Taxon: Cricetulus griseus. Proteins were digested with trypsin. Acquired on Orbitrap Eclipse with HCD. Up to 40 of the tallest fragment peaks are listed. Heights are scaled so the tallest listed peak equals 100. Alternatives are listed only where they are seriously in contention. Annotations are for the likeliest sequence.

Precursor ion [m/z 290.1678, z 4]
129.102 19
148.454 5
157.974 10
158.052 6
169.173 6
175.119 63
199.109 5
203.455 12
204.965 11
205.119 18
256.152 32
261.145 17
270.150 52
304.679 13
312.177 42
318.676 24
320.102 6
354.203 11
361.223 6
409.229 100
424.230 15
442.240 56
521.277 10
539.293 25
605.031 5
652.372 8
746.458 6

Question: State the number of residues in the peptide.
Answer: Residues: 10.

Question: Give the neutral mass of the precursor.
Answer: Using (m/z − 1.00728) × 4, the mass is 1156.642 Da.

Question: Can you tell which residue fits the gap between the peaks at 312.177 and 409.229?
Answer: The match is proline (P): gap 97.052, residue mass 97.053.

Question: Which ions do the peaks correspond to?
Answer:
175.119 y1 +R
312.177 y2 +H
409.229 y3 +P
205.119 y3(2+)
354.203 y9(3+)
199.109 b2 +PT
539.293 b5 +RPS
270.150 b5(2+)
318.676 b6(2+) +P
521.277 b5-18
261.145 b5-18(2+)
442.240 int(TRPS)

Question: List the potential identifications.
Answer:
1. PTRPSPLPHR | 0.99

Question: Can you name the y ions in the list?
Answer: y1, y2, y3 and y9.